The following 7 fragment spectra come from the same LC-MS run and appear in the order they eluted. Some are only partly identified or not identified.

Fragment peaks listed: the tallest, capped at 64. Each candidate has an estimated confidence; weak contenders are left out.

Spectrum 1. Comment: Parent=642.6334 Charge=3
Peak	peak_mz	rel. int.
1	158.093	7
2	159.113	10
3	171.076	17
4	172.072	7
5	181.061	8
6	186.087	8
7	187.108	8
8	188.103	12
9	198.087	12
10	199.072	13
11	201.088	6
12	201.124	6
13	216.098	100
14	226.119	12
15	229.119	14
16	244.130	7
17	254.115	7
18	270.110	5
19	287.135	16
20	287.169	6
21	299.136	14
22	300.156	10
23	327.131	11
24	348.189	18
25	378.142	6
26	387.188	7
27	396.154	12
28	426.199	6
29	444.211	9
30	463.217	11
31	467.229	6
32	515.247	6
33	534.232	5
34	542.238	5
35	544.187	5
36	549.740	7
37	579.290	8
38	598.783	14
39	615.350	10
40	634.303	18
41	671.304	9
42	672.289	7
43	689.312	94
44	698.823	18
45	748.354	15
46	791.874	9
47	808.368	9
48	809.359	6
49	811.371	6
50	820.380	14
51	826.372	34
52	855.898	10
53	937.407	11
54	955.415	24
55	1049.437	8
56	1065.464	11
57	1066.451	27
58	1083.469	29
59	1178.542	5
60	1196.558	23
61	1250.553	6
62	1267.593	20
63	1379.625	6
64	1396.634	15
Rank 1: no reliable match

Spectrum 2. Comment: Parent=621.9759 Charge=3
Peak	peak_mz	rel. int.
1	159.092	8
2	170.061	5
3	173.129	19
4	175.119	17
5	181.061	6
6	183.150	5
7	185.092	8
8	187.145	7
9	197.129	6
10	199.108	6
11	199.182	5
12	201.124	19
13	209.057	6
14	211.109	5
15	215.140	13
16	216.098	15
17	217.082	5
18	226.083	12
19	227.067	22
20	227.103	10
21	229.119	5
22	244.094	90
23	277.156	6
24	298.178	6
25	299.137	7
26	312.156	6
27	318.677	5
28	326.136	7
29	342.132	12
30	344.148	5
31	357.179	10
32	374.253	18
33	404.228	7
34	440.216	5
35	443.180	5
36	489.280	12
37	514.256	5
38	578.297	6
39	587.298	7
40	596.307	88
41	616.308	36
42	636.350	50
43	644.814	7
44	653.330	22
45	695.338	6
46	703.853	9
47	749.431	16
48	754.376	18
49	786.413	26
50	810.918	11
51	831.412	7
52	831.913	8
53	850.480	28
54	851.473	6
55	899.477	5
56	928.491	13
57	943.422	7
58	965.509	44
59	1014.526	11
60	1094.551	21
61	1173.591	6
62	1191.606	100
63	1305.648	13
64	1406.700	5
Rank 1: N[+0.9840]QLTTNPEN[+0.9840]TIFDAKR
Reliability: 0.85
Alternatives: NQ[+0.9840]LTTNPEN[+0.9840]TIFDAKR, 0.10
Calculated mass: 1862.9010 Da; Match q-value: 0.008
Identified fragments (best match): y1 175.119, internal-LT-CO 187.145, internal-LT-H2O 197.129, internal-PE-CO 199.108, internal-LT 215.140, a2 216.098, internal-N[+0.9840]T 217.082, b2-H2O 226.083, b2-NH3 227.067, internal-PE 227.103, b2 244.094, y5^2+ 318.677, internal-PEN[+0.9840] 342.132, b3 357.179, y3 374.253, b4-H2O 440.216, internal-PEN[+0.9840]T 443.180, y4 489.280, y10-H2O^2+ 587.298, y10^2+ 596.307, y5 636.350, y11-NH3^2+ 644.814, y11^2+ 653.330, y12-NH3^2+ 695.338, y12^2+ 703.853, y6 749.431, y13^2+ 754.376, y14^2+ 810.918, y7 850.480, y8 965.509, y9 1094.551, y10-H2O 1173.591, y10 1191.606, y11 1305.648, y12 1406.700

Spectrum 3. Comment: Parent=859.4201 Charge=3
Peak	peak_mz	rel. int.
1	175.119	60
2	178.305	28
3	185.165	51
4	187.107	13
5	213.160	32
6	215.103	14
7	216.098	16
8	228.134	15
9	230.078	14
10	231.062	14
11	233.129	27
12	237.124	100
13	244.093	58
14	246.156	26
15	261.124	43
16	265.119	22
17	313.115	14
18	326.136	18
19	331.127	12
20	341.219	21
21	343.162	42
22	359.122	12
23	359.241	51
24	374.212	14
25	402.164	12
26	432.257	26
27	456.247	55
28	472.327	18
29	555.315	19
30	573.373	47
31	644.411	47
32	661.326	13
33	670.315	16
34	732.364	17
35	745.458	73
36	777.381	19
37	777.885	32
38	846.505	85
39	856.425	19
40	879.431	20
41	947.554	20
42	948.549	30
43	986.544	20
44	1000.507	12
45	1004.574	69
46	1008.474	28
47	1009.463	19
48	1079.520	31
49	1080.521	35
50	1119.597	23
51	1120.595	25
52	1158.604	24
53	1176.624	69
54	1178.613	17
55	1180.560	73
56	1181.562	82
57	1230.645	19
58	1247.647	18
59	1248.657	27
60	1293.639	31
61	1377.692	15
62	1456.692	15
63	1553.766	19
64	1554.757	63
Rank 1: LVQDVAN[+0.9840]NTN[+0.9840]EEAGDGTTTATILAR
Reliability: 0.20
Alternatives: LVQDVAN[+0.9840]N[+0.9840]TNEEAGDGTTTATILAR, 0.20; LVQDVANN[+0.9840]TN[+0.9840]EEAGDGTTTATILAR, 0.20; LVQDVAN[+0.9840]NTNEEAGDGTTTATILAR picked at isotope +1, 0.15
Identified fragments (best match): y1 175.119, a2 185.165, internal-DV-CO 187.107, b2 213.160, internal-DV 215.103, internal-NT 216.098, internal-VQ 228.134, internal-N[+0.9840]N 230.078, internal-QD 244.093, y2 246.156, internal-N[+0.9840]NT-H2O 313.115, internal-N[+0.9840]NT 331.127, b3 341.219, internal-VQD 343.162, y3 359.241, internal-AN[+0.9840]NT 402.164, b4 456.247, y4 472.327, b5 555.315, y5 573.373, y6 644.411, y7 745.458, y8 846.505, y9 947.554, y10 1004.574, y11 1119.597, y11 iso1 1120.595, y12-H2O 1158.604, y12 1176.624, y13-NH3 1230.645

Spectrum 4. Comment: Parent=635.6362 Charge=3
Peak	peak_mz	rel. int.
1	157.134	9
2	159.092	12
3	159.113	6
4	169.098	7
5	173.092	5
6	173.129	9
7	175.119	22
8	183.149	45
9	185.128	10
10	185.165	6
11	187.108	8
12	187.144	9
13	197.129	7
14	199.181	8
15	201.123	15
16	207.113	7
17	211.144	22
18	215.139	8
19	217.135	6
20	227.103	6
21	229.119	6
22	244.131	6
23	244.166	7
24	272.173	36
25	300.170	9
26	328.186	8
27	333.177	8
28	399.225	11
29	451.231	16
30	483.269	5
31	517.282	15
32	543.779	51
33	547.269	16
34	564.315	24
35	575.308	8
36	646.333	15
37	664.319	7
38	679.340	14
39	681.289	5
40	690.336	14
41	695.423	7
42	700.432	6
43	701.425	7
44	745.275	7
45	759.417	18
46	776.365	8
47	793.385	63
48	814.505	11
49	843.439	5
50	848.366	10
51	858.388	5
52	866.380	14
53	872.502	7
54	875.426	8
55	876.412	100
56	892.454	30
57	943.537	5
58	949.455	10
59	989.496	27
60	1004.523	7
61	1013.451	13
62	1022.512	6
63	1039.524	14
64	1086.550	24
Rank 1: KGMSIM[+15.9949]N[+0.9840]SFVNDLFER
Reliability: 0.95
Calculated mass: 1903.8808 Da; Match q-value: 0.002
Identified fragments: b2-NH3 169.098, y1 175.119, y3 451.231, b5 517.282, y4 564.315, b6 664.319, y5 679.340, y6-NH3 776.365, y6 793.385, b8-H2O 848.366, b8 866.380, y7-NH3 875.426, y7 892.454, b9 1013.451, y8 1039.524

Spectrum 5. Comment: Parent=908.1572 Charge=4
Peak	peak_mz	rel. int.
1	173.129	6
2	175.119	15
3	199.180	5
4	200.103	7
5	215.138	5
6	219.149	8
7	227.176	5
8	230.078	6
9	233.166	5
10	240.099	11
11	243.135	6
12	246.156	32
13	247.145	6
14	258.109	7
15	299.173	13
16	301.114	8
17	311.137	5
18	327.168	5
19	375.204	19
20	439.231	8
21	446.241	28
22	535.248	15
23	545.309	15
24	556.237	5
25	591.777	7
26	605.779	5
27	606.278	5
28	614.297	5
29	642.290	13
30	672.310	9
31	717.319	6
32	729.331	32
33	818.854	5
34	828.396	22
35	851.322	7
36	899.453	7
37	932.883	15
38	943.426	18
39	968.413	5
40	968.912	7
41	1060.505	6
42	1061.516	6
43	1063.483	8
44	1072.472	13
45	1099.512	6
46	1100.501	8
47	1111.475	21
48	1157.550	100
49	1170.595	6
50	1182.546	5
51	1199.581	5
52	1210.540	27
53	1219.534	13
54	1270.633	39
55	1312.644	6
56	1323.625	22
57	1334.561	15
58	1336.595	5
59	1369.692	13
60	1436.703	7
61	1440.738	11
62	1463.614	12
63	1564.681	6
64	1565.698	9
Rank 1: FLDEHPGGEEVLLEQAGGDATEN[+0.9840]FEDVGHSSDAR picked at isotope +1
Reliability: 0.90
Calculated mass: 3627.5874 Da
Identified fragments: y1 175.119, internal-LL-CO 199.180, internal-QA 200.103, internal-LE-CO 215.138, internal-LL 227.176, internal-GGD 230.078, a2 233.166, internal-EQ-H2O 240.099, internal-LE 243.135, y2 246.156, internal-EQ 258.109, internal-AGGD 301.114, y5 535.248, b10^2+ 556.237, b11^2+ 605.779, b11^2+ iso1 606.278, a5 614.297, b5 642.290, y6 672.310, y7 729.331, y8 828.396, y18^2+ 932.883, y9 943.426, y19^2+ 968.413, y19^2+ iso1 968.912, y10 1072.472, b10 1111.475, a11 1182.546, b11 1210.540, y11 1219.534, b12 1323.625, y12 1334.561, b13 1436.703, y13 1463.614

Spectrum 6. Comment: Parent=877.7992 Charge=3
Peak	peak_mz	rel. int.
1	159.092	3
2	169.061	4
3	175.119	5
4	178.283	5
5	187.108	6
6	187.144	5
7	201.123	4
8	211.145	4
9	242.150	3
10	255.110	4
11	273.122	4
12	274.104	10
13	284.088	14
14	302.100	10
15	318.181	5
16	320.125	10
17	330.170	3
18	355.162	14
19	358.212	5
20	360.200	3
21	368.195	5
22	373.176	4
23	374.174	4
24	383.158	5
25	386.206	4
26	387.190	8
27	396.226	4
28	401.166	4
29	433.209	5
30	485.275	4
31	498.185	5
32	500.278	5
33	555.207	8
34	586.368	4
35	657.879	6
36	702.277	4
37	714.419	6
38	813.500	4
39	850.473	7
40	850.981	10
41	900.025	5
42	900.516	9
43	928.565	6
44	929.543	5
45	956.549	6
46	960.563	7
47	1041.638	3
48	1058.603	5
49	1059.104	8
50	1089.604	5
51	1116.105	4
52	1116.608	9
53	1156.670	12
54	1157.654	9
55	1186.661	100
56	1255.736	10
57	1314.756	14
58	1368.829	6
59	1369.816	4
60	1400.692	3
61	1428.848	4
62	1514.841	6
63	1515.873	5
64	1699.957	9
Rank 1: no reliable match

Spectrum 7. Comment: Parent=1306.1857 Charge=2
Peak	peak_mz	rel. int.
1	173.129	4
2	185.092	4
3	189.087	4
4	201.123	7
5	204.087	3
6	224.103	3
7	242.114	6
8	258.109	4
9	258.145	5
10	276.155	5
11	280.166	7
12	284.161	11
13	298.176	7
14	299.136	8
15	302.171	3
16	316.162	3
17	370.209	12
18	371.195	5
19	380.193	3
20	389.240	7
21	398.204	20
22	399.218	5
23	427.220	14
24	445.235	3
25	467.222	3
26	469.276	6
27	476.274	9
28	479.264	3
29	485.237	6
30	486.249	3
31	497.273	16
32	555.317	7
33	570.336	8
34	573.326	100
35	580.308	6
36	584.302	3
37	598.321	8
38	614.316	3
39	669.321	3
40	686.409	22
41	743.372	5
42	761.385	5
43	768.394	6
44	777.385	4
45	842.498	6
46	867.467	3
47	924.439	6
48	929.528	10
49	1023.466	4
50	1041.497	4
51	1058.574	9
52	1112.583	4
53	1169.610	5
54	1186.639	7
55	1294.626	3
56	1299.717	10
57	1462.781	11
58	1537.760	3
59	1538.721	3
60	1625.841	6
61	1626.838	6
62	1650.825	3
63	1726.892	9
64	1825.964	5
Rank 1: unidentified

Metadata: Recorded for this sample: organism: Pseudodiploria clivosa; material: coral nubbin (tissue with skeleton). Protein cleavage by trypsin. The measurements were made on Orbitrap Fusion Lumos.